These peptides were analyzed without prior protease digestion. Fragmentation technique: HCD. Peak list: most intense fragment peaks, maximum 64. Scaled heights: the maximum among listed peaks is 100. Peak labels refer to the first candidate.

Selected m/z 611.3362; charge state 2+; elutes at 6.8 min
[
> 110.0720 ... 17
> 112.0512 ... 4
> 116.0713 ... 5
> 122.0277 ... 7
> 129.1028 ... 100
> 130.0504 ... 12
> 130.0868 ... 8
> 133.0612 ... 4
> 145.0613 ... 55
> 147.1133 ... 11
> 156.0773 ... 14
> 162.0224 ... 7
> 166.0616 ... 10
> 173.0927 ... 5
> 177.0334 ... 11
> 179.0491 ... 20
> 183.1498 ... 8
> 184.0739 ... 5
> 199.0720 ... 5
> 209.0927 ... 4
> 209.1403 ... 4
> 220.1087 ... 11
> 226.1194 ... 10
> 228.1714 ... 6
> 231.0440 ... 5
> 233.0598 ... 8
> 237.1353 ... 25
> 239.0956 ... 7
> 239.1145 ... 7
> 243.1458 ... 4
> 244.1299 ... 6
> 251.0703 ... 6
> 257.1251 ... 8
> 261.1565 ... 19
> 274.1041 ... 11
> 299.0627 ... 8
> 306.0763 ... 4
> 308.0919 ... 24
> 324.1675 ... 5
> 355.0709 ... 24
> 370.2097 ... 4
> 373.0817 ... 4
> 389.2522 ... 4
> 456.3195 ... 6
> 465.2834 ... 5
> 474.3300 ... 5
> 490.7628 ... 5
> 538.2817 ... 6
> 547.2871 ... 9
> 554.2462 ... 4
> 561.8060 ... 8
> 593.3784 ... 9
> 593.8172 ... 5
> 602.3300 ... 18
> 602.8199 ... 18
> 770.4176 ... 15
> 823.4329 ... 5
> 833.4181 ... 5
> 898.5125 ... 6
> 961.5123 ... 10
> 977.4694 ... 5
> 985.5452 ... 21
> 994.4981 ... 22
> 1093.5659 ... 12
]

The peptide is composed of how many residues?
A total of 11 residues.

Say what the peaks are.
129.1028: y1-H2O
130.0868: y1-NH3
147.1133: y1
228.1714: b2
243.1458: y2-H2O
244.1299: y2-NH3
261.1565: y2
389.2522: y3
538.2817: b10^2
547.2871: y10^2
602.3300: prec-H2O^2
602.8199: prec-NH3^2
823.4329: y7
833.4181: b8
961.5123: b9
977.4694: y9-NH3
994.4981: y9
1093.5659: y10

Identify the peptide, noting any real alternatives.
KVGNGEFTKNK (0.99)

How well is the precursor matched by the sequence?
With a calculated m/z of 611.3329, the error comes to +5.3 ppm.